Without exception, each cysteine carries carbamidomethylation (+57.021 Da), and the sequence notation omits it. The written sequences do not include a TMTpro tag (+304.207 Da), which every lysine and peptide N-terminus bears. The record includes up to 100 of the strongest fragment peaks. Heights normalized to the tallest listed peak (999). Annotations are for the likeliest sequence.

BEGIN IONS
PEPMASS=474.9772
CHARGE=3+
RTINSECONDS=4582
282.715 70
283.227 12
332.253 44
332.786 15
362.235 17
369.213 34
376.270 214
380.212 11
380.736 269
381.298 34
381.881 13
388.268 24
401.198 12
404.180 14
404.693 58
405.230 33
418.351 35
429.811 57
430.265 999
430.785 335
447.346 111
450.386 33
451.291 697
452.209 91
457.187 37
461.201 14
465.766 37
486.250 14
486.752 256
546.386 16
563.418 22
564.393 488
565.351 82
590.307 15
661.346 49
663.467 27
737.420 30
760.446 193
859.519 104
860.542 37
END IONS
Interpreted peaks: 564.393 -> y2; 282.715 -> y2^2; 663.467 -> y3; 332.253 -> y3^2; 760.446 -> b5; 859.519 -> b6; 546.386 -> y2-H2O; 860.542 -> y5-NH3; 430.265 -> y5-H2O^2; 430.785 -> y5-NH3^2
Putative peptide: AGIDVVLK
Conf.: high
Mods: only the fixed ones
Molecular formula: C53[13C]14H117N11[15N]4O17
Monoisotopic mass: 1421.9103 Da
Share of listed intensity explained: 50%
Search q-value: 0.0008
Precursor neutral mass: 1421.910 Da

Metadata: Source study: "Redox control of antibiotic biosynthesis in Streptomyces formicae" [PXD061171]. Organism of origin: Streptomyces formicae. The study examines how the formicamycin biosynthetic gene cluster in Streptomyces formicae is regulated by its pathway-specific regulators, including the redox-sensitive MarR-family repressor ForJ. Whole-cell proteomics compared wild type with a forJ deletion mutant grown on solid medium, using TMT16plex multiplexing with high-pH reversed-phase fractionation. Conditions of this sample: material: whole-cell biomass; medium: SFM agar; time: 5 days growth. The sample was digested using trypsin. Fragmentation by CID; spectra measured on Orbitrap Eclipse.